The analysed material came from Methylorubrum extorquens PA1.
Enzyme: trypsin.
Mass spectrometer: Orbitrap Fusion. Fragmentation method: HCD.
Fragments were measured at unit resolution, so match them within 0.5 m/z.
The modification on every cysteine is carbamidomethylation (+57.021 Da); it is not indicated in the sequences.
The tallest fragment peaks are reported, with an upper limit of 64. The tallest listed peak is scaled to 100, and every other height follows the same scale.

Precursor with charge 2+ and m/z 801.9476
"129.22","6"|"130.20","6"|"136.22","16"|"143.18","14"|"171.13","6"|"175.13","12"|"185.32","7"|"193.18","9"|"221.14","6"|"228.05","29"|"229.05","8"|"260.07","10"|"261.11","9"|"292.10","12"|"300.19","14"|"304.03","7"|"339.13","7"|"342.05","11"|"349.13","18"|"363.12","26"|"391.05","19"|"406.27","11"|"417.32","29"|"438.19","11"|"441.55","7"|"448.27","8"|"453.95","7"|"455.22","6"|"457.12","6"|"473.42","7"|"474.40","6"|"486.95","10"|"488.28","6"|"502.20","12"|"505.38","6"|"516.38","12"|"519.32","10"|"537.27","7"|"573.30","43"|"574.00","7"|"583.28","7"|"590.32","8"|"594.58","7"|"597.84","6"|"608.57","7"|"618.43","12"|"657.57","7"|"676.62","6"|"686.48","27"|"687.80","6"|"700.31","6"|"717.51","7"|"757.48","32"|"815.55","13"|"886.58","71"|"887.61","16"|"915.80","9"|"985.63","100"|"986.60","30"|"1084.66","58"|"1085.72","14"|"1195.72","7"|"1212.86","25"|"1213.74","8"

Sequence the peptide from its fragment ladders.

Precursor neutral mass is 1601.881 Da (m/z 801.9476, charge state 2+).

In the y series, reading runs from the C-terminus and begins at water plus a proton (19.018):
y1 175.13: +156.11 = R
y3 417.32: +242.19 = a gap that could be E + L/I, or K/Q + N
y4 516.38: +99.06 = V
y5 573.30: +56.92 = G
y6 686.48: +113.18 = L/I
y7 757.48: +71.00 = A
y8 886.58: +129.10 = E
y9 985.63: +99.05 = V
y10 1084.66: +99.03 = V
y11 1212.86: +128.20 = K/Q
From the last y ion to the whole peptide (MH+): 390.03 = a gap that this step does not resolve

b series | from N-terminus | start H+ (1.007):
b2 171.13: +170.12 = a gap that could be A + V, or G + L/I
b3 228.05: +56.92 = G
b5 519.32: +291.27 = a gap that could be C(+57.02) + M, or K/Q + Y
b6 618.43: +99.11 = V
b7 717.51: +99.08 = V

Given the precursor mass, the b ion at 228.05 and the y ion at 1212.86 break bonds that are 162.99 apart: Y

Sequence with mass gaps: <170.12>GY(K/Q)VVEALGV<242.19>R. L stands for leucine or isoleucine, which have the same mass.

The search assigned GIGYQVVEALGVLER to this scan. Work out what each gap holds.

170.12: GI, 170.106 by calculation
242.19: LE, 242.127 by calculation
The peptide's calculated mass is 1601.878 Da.

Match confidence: very strong, 99%
Ion assignments:
  136.22 Y immonium
  143.18 a2
  171.13 b2
  175.13 y1
  228.05 b3
  417.32 y3
  502.20 b5-NH3
  516.38 y4
  519.32 b5
  573.30 y5
  590.32 a6
  618.43 b6
  686.48 y6
  717.51 b7
  757.48 y7
  886.58 y8
  887.61 y8 isotope
  985.63 y9
  986.60 y9 isotope
  1084.66 y10
  1085.72 y10 isotope
  1195.72 y11-NH3
  1212.86 y11
  1213.74 y11 isotope